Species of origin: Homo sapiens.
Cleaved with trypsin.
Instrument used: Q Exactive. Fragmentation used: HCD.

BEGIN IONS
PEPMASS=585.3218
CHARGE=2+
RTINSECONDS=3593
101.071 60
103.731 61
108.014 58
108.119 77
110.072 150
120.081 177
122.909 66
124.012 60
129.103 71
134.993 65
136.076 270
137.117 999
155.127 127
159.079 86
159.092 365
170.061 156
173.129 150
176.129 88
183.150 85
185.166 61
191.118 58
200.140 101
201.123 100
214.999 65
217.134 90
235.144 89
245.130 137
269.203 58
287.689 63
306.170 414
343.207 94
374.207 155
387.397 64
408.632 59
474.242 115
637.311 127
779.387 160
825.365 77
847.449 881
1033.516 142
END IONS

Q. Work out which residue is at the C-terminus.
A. K, lysine.

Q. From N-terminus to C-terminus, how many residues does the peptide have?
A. 9 residues long.

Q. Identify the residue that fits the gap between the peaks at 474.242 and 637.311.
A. A gap of 163.069 fits tyrosine (Y), residue mass 163.063.

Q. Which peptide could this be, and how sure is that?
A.
1. K(+8.01)WPLYMSTK(+8.01), 99%

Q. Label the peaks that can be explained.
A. 136.076: imm. Y, 137.117: y1-H2O, 155.127: y1, 159.092: imm. W, 306.170: b2-NH3, 343.207: y3, 374.207: internal PLY, 474.242: y4, 637.311: y5, 847.449: y7, 1033.516: y8

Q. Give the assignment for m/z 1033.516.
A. The ion at m/z 1033.516 is y8, corresponding to the last 8 residues (WPLYMSTK), charge 1+.

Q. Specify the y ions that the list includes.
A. y1, y3, y4, y5, y7 and y8.